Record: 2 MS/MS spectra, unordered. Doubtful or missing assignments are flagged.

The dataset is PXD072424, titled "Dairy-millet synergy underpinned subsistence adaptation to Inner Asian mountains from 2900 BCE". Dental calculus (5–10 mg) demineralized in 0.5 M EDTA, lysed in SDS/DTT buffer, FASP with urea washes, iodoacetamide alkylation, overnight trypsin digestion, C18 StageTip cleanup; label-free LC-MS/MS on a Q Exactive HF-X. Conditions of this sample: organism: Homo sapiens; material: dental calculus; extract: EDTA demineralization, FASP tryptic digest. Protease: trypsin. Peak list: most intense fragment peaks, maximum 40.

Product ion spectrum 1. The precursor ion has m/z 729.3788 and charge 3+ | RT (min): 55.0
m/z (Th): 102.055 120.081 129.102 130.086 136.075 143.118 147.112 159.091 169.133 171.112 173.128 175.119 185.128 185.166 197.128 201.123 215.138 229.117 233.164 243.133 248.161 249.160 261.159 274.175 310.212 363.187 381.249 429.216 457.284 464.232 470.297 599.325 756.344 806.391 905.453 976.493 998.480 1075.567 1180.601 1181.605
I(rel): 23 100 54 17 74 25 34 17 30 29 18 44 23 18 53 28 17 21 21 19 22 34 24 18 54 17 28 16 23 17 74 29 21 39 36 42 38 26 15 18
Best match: AALEQGADIEVVAVNDLTDNK isolated at M+1
Estimated confidence: 55%
Peaks accounted for: 102.055: immonium E; 129.102: y1-H2O; 130.086: y1-NH3; 147.112: y1; 261.159: y2; 756.344: b8; 998.480: b10

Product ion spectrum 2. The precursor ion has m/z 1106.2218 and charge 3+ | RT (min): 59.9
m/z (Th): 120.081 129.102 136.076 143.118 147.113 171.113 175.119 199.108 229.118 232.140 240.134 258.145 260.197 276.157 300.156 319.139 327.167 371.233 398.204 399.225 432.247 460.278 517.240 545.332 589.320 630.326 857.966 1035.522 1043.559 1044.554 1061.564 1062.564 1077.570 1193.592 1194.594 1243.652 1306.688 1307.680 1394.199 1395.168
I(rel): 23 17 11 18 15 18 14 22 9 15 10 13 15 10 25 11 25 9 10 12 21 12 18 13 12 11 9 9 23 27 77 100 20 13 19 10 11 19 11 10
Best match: GLSTGLGDEGGFAPNLDSN[Deamidated]REALELIVEAIEK isolated at M+1
Estimated confidence: 80%
Peaks accounted for: 120.081: immonium F; 129.102: y1-H2O; 143.118: a2; 147.113: y1; 171.113: b2; 240.134: b3-H2O; 258.145: b3; 276.157: y2; 300.156: int(VEA); 371.233: y3-H2O; 398.204: b5-H2O; 460.278: y4; 589.320: y5; 857.966: y15^2; 1077.570: y19^2; 1243.652: y23^2; 1394.199: y26^2